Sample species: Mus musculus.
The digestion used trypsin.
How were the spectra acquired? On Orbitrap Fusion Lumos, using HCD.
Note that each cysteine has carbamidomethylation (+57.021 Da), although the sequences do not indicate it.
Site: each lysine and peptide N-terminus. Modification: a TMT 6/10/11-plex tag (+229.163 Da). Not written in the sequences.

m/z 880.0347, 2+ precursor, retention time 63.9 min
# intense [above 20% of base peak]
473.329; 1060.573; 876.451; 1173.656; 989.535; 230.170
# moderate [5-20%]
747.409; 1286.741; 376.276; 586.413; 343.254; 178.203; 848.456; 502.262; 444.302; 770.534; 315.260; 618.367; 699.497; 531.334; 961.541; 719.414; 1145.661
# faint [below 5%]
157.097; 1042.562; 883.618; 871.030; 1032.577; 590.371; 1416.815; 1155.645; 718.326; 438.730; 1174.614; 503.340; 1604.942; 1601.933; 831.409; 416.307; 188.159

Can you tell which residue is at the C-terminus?
K = lysine.

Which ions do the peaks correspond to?
- y1 +K, 376.276
- y2 +P, 473.329
- y3 +L, 586.413
- y4 +L, 699.497
- y5 +A, 770.534
- y6 +I, 883.618
- y11, 1416.815
- b1 +L, 343.254
- b2 +T, 444.302
- b3 +S, 531.334
- b4 +S, 618.367
- b5 +E, 747.409
- b6 +E, 876.451
- b7 +I, 989.535
- b8 +A, 1060.573
- b9 +L, 1173.656
- b10 +L, 1286.741
- b8-18, 1042.562
- b9-18, 1155.645
- a1, 315.260
- a2, 416.307
- a3, 503.340
- a4, 590.371
- a5, 719.414
- a6, 848.456
- a7, 961.541
- a8, 1032.577
- a9, 1145.661
- p-18^2+, 871.030
- intact tag, 230.170

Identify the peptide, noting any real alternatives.
#1 LTSSEEIALLPK, probability 99%